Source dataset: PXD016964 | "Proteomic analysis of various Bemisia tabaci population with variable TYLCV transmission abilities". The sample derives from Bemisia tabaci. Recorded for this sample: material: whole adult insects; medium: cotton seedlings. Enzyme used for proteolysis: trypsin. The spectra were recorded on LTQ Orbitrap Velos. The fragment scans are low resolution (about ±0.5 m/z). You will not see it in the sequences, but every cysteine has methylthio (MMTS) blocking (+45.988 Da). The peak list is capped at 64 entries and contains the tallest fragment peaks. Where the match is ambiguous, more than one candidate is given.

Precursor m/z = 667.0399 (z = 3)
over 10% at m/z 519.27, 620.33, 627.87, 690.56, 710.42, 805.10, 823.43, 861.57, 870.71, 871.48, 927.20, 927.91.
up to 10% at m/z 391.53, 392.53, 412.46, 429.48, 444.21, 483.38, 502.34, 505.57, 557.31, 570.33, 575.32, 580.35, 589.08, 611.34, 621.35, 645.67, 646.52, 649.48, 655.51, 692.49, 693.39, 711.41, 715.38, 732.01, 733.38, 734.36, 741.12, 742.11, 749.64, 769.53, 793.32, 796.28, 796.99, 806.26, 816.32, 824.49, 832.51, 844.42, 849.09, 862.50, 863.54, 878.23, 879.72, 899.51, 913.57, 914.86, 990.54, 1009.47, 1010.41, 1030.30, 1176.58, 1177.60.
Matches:
1. IQQIQVIWEQLTQMLK	0.99
Formula: C91H151N23O25S; Calculated monoisotopic mass: 1998.0972 Da; Intensity explained: 67%; Protein: Spectrin beta chain (BEMITA_LOCUS6349, A0A9P0F436); Protein's organism: Bemisia tabaci; Precursor neutral mass: 1998.098 Da; Stretches of unproven order: I1-I4
Fragment assignments:
927.20	b(15)(2+)
870.71	b(14)(2+)
710.42	b(6)
823.43	b(7)
620.33	y(5)
805.10	b(13)(2+)
690.56	b(11)(2+)
519.27	y(4)
861.57	y(7)
824.49	b(7)+i
589.08	y(9)(2+)
1009.47	b(8)
733.38	y(6)
711.41	b(6)+i
611.34	b(5)
621.35	y(5)+i
1176.58	y(9)
1010.41	b(8)+i
862.50	y(7)+i
483.38	b(4)
1177.60	y(9)+i
715.38	y(6)-H2O
990.54	y(8)
734.36	y(6)+i
844.42	y(7)-NH3
693.39	b(6)-NH3